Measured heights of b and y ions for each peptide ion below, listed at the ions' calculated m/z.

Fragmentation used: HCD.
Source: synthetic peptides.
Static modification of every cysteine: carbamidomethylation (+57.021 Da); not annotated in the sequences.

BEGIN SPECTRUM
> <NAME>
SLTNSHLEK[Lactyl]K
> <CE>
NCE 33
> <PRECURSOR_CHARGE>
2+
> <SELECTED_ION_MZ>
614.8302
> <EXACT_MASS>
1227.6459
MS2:
1028.537|999 y8
813.446|982 y6
407.227|913 y6++
514.772|776 y8++
201.123|689 b2
347.229|683 y2
882.432|502 b8
476.271|436 y3
927.489|419 y7
726.414|381 y5
589.356|378 y4
147.113|301 y1
464.248|184 y7++
302.171|176 b3
1082.548|143 b9
571.314|141 y9++
753.389|134 b7
640.305|126 b6
363.711|82 y5++
503.246|58 b5
416.214|38 b4
END SPECTRUM

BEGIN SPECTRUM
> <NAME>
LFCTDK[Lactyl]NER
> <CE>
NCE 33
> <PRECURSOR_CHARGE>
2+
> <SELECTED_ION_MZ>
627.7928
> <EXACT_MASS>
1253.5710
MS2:
834.395|999 y6
733.348|451 y5
618.321|352 y4
175.119|315 y1
261.160|218 b2
418.204|127 y3
304.162|44 y2
END SPECTRUM

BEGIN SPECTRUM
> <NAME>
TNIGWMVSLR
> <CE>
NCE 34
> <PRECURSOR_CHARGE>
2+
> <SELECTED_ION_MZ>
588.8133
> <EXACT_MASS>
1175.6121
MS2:
175.119|999 y1
216.098|235 b2
288.203|218 y2
329.182|153 b3
375.235|124 y3
386.203|90 b4
474.303|61 y4
END SPECTRUM

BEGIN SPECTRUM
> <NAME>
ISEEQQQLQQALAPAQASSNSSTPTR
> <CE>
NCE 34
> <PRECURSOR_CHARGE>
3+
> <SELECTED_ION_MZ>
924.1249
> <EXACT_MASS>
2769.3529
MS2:
1303.624|999 y13
936.438|412 y9
1007.475|361 y10
373.219|206 y3
1374.661|186 y14
1135.534|164 y11
175.119|161 y1
843.384|149 b7
956.468|130 b8
849.406|129 y8
652.315|105 y13++
1283.623|101 b11
1206.571|86 y12
715.326|82 b6
587.267|79 b5
1285.626|78 y24++
201.123|78 b2
762.374|78 y7
474.267|77 y4
1084.527|71 b9
561.299|62 y5
648.331|62 y6
END SPECTRUM